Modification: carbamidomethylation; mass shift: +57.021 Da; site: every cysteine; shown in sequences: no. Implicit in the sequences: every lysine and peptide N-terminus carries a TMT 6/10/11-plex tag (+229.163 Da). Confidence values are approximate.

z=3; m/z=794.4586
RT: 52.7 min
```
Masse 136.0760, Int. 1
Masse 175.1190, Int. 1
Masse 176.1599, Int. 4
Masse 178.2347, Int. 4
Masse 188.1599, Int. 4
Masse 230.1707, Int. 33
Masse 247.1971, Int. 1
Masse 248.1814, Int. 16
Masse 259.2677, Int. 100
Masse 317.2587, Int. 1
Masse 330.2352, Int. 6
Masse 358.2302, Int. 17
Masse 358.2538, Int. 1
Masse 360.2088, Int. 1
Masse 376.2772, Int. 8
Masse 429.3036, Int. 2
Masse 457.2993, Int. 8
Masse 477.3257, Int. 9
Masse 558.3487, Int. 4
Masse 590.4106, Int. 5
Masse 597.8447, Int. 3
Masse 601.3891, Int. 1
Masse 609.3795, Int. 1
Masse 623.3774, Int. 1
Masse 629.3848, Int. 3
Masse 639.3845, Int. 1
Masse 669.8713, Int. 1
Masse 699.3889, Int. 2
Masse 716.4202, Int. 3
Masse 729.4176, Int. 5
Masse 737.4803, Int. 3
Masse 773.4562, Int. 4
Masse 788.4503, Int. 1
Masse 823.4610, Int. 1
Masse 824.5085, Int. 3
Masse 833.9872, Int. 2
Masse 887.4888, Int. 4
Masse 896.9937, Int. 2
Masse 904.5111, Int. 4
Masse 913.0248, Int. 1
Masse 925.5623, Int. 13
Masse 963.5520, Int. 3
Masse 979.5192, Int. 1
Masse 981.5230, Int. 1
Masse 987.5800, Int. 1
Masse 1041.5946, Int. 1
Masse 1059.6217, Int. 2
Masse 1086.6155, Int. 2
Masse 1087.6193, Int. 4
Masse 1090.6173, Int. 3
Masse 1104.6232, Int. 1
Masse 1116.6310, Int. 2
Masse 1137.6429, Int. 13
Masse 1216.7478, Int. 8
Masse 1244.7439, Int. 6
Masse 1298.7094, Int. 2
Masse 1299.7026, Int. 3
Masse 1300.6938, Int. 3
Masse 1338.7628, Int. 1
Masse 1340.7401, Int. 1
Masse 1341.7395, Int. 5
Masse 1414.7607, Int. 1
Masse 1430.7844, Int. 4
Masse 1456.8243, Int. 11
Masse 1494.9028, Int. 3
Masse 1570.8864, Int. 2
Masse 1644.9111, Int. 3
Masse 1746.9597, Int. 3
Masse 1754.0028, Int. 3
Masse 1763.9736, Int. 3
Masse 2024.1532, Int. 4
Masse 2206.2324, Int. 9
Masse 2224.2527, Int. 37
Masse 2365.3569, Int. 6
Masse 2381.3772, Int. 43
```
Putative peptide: QVTASGNKPDTSFITK
Estimated probability: 50%
Other contenders: QVTASGNKPDTSFLTK [50%]
The sequence fits with Ile and with Leu.
Ions assigned, taking the likeliest candidate: 230.17 (whole tag), 330.24 (a1), 358.23 (b1), 376.28 (y1), 429.30 (a2), 457.30 (b2), 477.33 (y2), 558.35 (b3), 590.41 (y3), 601.39 (a4), 629.38 (b4), 699.39 (b5-NH3), 716.42 (b5), 737.48 (y4), 824.51 (y5), 887.49 (b7), 925.56 (y6), 1137.64 (y8), 1216.75 (a8), 1244.74 (b8), 1456.82 (b10), 1494.90 (y9), 1644.91 (b12), 2024.15 (y15), 2381.38 (precursor)

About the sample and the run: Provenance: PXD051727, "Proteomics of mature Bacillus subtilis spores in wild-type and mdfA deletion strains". Organism(s): Bacillus subtilis PY79. Spores lysed in 8 M urea, reduced with TCEP, alkylated with chloroacetamide, digested with LysC and trypsin, C18 desalted, TMT10plex labelled, high-pH reversed-phase fractionated into 8 fractions; nano-UPLC C18 with Orbitrap Fusion Lumos HCD data-dependent acquisition. Sample conditions: strain: PY79; material: mature spores; extract: high pH reversed-phase peptide fraction; fraction: 6. The peptides result from digestion with trypsin.